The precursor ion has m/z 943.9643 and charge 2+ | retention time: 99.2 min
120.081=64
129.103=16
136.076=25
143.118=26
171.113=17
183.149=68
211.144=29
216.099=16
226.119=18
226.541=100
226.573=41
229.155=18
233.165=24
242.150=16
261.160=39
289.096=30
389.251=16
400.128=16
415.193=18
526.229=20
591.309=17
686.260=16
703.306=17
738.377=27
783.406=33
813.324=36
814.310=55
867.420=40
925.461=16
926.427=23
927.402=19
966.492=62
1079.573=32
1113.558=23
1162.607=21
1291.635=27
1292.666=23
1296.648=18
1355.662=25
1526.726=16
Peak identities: [(389.251, "y3 +TLR"), (591.309, "y5 +SD"), (738.377, "y6 +F"), (867.420, "y7 +E"), (966.492, "y8 +V"), (1079.573, "y9 +I"), (1355.662, "y11 +EM[Oxidation]"), (1162.607, "y10-CH4SO"), (120.081, "imm. F")]
Likeliest peptide: FSSPIEM[Oxidation]IVEFSDTLR
Estimated probability: 99%
Runners-up: none
Chemical formula: C84H131N19O28S | Theoretical neutral mass: 1885.9132 Da | Precursor error: +0.5 ppm | Share of listed intensity explained: 26% | Cleavages seen: 7 of 15 | Taxon: Fervidobacterium changbaicum | Neutral mass: 1885.914 Da

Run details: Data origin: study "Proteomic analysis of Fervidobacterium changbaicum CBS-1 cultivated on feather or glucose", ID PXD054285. Derived from Fervidobacterium changbaicum. Conditions of this sample: strain: CBS-1; genome: CP026721. Digestion was done with trypsin. The measurements were made on Orbitrap Exploris 480.